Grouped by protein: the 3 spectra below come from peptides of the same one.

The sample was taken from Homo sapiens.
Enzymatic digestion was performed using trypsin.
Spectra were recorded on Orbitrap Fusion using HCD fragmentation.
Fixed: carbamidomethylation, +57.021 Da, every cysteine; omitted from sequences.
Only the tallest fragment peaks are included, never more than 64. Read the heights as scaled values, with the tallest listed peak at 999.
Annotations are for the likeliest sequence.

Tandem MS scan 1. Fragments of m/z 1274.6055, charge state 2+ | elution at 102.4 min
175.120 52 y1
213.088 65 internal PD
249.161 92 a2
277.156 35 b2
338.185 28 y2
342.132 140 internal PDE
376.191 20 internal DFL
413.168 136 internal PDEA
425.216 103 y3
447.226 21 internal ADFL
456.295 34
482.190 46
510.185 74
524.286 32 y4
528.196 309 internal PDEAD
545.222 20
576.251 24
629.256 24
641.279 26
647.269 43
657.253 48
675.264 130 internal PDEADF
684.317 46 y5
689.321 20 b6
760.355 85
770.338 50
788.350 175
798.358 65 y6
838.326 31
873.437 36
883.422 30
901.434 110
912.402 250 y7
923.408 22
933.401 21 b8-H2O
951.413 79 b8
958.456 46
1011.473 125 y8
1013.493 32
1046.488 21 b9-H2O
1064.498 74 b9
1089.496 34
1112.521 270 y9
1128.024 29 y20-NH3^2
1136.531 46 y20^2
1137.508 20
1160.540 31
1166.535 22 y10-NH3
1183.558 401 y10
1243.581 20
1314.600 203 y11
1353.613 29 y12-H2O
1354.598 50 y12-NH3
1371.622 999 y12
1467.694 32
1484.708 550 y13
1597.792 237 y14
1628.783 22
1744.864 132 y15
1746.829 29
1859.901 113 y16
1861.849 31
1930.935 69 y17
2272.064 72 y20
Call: YIPDEADFLLGMATVNNCVSYR
Match confidence: 99%

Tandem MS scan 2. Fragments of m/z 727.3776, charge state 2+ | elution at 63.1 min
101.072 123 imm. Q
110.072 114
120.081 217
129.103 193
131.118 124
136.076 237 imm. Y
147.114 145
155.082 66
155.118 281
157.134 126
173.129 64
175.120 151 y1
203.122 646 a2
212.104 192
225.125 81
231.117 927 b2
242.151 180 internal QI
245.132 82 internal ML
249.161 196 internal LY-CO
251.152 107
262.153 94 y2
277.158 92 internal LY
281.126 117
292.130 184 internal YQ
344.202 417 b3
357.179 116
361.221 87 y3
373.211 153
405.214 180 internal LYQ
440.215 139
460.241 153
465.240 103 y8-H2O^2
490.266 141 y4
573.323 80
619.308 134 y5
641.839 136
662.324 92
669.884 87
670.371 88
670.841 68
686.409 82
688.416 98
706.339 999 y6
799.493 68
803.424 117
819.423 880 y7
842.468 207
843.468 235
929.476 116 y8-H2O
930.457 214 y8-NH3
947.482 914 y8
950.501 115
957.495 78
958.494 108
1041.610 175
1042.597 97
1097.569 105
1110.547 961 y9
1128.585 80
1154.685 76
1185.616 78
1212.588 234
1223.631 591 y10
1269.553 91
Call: VMLYQISEEVSR
Match confidence: 99%

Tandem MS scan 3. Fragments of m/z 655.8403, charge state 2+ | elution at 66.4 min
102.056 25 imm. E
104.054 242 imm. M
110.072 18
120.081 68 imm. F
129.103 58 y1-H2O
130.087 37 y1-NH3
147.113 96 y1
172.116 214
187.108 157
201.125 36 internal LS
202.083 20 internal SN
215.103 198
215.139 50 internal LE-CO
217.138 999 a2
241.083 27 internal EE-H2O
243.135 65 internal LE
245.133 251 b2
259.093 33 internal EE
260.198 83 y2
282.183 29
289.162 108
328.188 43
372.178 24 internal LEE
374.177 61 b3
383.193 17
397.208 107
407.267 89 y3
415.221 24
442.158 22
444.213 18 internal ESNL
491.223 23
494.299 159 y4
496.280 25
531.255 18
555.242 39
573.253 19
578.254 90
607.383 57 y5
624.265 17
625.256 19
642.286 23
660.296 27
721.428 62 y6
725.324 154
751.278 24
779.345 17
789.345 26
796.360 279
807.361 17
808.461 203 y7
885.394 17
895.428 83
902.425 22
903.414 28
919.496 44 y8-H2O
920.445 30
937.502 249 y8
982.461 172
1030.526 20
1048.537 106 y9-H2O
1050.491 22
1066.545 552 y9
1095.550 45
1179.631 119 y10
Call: MLEESNLSFLK
Match confidence: 99%

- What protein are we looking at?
  Caspase-8 (CASP8, Q14790).

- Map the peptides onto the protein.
  MLEESNLSFLK (53-63), VMLYQISEEVSR (103-114), YIPDEADFLLGMATVNNCVSYR (392-413).

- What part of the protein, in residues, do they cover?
  covered=45; length=479 residues; coverage=9%